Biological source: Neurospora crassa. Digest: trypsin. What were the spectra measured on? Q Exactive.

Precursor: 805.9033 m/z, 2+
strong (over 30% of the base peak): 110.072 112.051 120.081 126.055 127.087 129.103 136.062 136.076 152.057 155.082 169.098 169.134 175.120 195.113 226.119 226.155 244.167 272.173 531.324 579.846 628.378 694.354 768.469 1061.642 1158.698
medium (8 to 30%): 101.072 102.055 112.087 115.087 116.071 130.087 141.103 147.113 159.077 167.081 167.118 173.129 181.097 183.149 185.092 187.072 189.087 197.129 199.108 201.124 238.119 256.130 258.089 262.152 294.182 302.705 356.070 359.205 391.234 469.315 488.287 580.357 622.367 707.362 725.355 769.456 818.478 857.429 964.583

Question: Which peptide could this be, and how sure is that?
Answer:
1) S[+79.9663]MGPPPPVPTTPKPK (99%)

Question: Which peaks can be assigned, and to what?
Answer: y1-H2O (129.103); y1-NH3 (130.087); y1 (147.113); y2-H2O (226.155); y2 (244.167); b3-H3PO4 (258.089); int(PPV) (294.182); b3 (356.070); int(PPPV) (391.234); y4 (469.315); int(PPPPV) (488.287); y10++ (531.324); y11++ (579.846); y12++ (628.378); y7 (768.469); y9 (964.583); y10 (1061.642); y11 (1158.698)

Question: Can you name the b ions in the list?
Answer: b3.

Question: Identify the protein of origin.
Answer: Uncharacterized protein (NCU09003, Q7S2W7), residues 463 to 477.

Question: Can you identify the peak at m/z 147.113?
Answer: What appears at m/z 147.113 is y1, namely the last residue (K), charge 1+.